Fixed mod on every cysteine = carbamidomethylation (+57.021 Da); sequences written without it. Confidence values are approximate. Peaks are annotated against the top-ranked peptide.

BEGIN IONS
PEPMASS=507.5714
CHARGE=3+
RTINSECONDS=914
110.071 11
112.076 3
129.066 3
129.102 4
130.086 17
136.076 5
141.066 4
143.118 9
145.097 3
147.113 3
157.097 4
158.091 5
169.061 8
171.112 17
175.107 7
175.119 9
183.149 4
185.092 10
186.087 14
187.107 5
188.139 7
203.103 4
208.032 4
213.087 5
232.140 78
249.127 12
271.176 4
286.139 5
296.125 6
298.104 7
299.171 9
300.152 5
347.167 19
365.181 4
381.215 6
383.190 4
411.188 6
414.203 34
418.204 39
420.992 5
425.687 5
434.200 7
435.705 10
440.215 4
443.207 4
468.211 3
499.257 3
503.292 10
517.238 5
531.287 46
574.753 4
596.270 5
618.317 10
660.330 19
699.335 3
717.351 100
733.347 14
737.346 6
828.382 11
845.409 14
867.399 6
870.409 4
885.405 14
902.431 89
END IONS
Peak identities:
y1 175.119
y5 503.292
y6 618.317
y7 733.347
y8 870.409
y8^2 435.705
y9^2 517.238
y10^2 574.753
b2 203.103
y1-17 158.091
b2-18 185.092
a2 175.107
imm(H) 110.071
imm(Y) 136.076
Peptide call: TTAVDYHDN[Deamidated]GATVR (prob. 90%)
Mods: deamidation on N9
Formula: C63H97N19O25
Calculated mass: 1519.6903 Da
Mass error: +1.4 ppm
Intensity explained: 13%
Observed mass: 1519.692 Da

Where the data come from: Cleaved with trypsin. Instrument: Q Exactive, HCD.